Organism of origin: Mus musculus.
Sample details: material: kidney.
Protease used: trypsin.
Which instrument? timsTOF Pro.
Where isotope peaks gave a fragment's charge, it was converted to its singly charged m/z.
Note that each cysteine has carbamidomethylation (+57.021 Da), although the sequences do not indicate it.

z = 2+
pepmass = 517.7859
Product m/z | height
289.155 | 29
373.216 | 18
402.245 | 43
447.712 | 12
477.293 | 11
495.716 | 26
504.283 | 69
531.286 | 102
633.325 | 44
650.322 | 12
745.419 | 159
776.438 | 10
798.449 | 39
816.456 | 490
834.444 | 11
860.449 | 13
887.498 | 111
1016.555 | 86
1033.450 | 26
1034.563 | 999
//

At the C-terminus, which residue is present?
It is arginine (R).

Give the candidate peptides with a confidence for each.
FAAK[+86.0368]ELNR
Match probability: 90%

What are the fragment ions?
373.216 y5++, 402.245 y3, 504.283 b4, 531.286 y4, 633.325 b5, 745.419 y5, 798.449 y6-H2O, 816.456 y6, 860.449 b7, 887.498 y7, 1034.563 precursor

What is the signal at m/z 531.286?
m/z 531.286 is assigned as y4, that is, the last 4 residues (ELNR), charge 1+.

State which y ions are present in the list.
y3, y4, y5, y6 and y7.